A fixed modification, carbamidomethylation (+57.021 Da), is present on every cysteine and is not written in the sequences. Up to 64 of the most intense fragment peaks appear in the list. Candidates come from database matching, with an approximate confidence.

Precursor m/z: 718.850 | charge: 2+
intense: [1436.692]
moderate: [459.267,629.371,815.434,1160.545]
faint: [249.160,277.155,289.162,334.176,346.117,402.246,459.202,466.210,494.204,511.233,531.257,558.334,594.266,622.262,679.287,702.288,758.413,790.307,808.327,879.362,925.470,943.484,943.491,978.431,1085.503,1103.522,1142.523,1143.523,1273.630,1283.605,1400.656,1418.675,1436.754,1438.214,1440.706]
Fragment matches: y2+ (289.162) | y3+ (402.246) | y4+ (459.267) | y5+ (558.334) | y6+ (629.371) | y7+ (758.413) | y8+ (815.434) | y9+ (943.491) | y10+ (1103.522) | y11+ (1160.545) | y12+ (1273.630) | b2+ (277.155) | b3+ (334.176) | b4+ (494.204) | b5+ (622.262) | b6+ (679.287) | b7+ (808.327) | b8+ (879.362) | b9+ (978.431) | y10-H2O+ (1085.503) | y11-H2O+ (1142.523) | y11-NH3+ (1143.523) | a2+ (249.160) | a4+ (466.210) | a5+ (594.266) | precursor+ (1436.692) | int. GCQ (346.117) | int. LGCQ (459.202)
Possible peptides:
  YLGCQGEAVGINR | secure
Formula: C60H97N19O20S | Calculated monoisotopic mass: 1435.6878 Da | Share of listed intensity explained: 91% | Cleavages seen: 11 of 12 | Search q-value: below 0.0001 | Protein: Transketolase (Amuc_0530, B2UNZ8) | Position in protein: 634-646 | Observed mass: 1435.685 Da | Residues whose order the peaks leave open: N12-R13

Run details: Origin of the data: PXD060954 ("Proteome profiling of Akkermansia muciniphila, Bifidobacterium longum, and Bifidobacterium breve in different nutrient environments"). The analysed material came from Akkermansia muciniphila ATCC BAA-835. Recorded for this sample: strain: ATCC BAA-835; treatment: monoculture; medium: BHI base medium; material: cell pellet; time: 24 h. The protease here was trypsin. MS/MS acquired on timsTOF Pro.